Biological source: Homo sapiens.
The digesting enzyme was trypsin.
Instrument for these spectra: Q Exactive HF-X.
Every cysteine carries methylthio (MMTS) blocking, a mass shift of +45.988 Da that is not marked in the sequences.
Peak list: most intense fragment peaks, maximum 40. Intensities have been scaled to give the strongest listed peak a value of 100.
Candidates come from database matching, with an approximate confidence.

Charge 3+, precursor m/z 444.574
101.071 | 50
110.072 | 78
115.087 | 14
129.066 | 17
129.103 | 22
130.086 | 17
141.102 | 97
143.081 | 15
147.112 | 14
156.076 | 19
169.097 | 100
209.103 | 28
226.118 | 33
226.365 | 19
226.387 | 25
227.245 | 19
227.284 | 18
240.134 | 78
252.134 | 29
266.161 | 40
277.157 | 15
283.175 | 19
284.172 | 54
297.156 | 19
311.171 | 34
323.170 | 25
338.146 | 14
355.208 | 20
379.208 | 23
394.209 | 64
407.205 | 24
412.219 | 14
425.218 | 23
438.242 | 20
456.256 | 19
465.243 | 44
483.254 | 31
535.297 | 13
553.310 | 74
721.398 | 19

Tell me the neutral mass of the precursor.
It is 1330.700 Da, since (m/z − 1.00728) × 3 gives that value.

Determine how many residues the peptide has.
Residue count: 15.

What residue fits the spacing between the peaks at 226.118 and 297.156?
The gap is 71.038, which matches alanine (A), residue mass 71.037.

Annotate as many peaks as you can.
y1	147.112
y2	284.172
y3	355.208
y4	456.256
y5	553.310
y5++	277.157
y7	721.398
b2	129.066
b3	226.118
b4	297.156
y1-H2O	129.103
y1-NH3	130.086
y2-H2O	266.161
y4-H2O	438.242
y5-H2O	535.297
a2	101.071
internal-APA	240.134
internal-APAA	311.171
internal-PTAH	407.205
internal-PAAAT	412.219
internal-PAAATA	483.254
imm(H)	110.072

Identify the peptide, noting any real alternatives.
  GAPAAATAPAPTAHK: 99%

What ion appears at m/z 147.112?
Peak at m/z 147.112, assigned y1: the last residue (K), charge 1+.

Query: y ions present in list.
y1, y2, y3, y4, y5 and y7.